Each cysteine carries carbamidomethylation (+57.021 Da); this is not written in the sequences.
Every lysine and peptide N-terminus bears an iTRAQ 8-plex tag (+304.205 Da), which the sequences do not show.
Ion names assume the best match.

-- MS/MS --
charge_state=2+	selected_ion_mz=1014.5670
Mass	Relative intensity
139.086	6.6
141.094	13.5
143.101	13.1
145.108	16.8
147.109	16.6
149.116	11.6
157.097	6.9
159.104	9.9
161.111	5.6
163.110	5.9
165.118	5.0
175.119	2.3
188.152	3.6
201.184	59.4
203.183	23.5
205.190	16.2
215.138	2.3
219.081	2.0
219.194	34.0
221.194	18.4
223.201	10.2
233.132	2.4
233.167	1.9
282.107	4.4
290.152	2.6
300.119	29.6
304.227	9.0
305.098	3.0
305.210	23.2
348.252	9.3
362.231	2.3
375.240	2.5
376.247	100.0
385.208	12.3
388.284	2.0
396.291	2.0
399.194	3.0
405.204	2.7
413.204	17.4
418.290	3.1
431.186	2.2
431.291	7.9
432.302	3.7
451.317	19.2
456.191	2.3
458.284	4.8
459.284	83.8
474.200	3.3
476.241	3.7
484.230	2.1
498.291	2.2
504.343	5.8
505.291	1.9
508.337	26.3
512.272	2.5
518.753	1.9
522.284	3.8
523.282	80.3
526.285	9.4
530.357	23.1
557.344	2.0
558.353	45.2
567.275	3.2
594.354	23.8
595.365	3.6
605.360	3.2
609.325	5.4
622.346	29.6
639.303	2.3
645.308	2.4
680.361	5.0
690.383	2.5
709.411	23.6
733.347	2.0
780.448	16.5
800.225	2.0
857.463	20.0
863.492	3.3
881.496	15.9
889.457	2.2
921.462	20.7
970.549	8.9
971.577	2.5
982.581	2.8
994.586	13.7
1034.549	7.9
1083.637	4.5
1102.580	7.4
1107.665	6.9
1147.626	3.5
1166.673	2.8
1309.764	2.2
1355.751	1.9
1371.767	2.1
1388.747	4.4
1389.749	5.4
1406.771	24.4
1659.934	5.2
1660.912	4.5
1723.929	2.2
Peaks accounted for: 451.317 = y1, 508.337 = y2, 709.411 = y4, 780.448 = y5, 881.496 = y6, 994.586 = y7, 1107.665 = y8, 376.247 = b1, 523.282 = b2, 622.346 = b3, 921.462 = b6, 1034.549 = b7, 1147.626 = b8, 605.360 = y3-NH3, 863.492 = y6-H2O, 1389.749 = y11-NH3, 459.284 = b2-CH4SO, 558.353 = b3-CH4SO, 857.463 = b6-CH4SO, 970.549 = b7-CH4SO, 1083.637 = b8-CH4SO, 1388.747 = b11-H2O, 348.252 = a1, 594.354 = a3, 282.107 = int. PSD-H2O, 300.119 = int. PSD, 413.204 = int. PSDI, 526.285 = int. PSDIL, 305.210 = cleaved tag
Putative peptide: AM[Oxidation]VPSDILTASNGK
Posterior probability: 99%
Next best: none in contention
Modifications: oxidation on M2
Elemental formula: C73[13C]14H150N22[15N]2O28S
Error: +0.6 ppm
Cleavages seen: 10 of 13
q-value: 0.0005

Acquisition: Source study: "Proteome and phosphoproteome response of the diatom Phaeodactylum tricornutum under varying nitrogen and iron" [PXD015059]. The sample under study is from Phaeodactylum tricornutum. Recorded for this sample: material: cells. Proteolysis was carried out with trypsin. Acquisition was done on LTQ Orbitrap Velos.